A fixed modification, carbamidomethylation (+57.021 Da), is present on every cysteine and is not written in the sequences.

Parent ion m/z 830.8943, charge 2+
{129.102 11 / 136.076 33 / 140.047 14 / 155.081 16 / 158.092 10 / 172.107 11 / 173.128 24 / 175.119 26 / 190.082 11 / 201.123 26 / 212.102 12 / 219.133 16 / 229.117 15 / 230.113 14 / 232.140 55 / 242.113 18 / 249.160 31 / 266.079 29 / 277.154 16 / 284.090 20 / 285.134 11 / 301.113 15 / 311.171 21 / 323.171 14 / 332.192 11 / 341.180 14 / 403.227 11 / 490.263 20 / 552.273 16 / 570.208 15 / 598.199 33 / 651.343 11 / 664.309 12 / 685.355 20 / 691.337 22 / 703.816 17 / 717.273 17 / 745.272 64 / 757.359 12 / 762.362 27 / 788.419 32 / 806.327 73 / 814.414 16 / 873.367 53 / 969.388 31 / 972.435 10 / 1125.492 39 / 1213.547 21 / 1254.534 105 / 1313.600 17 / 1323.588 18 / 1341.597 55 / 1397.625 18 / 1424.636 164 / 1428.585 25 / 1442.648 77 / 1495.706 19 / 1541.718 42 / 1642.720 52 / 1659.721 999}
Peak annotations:
201.12 y2-H2O
212.10 int. GAT-H2O
219.13 y2
230.11 int. GAT
242.11 int. PGS
284.09 b3-NH3
301.11 b3
341.18 int. PGSV
570.21 a5
598.20 b5
717.27 a6
745.27 b6
762.36 b15-H2O++
788.42 y9
873.37 b7
1213.55 b11
1313.60 a13
1323.59 b13-H2O
1341.60 b13
1424.64 b14-H2O
1442.65 b14
1541.72 b15
Best match: DGQCHFKPGSVGATVT
Confidence: high
Chemical formula: C70H109N21O24S | Theoretical neutral mass: 1659.7675 Da | Precursor mass error: +3.9 ppm | Intensity explained: 29% | Bonds covered: 8 of 15 | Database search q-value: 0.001 | Protein: Cathepsin L (NEMVEDRAFT_v1g180651, A7RPY5) | Species: Nematostella vectensis | Observed mass: 1659.774 Da

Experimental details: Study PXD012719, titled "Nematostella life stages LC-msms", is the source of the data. The sample analysed here came from Nematostella vectensis. Digestion enzyme: trypsin. Measured on Q Exactive. These are deconvoluted peaks, so an ion of higher charge, the precursor included, can appear at its 1+ m/z.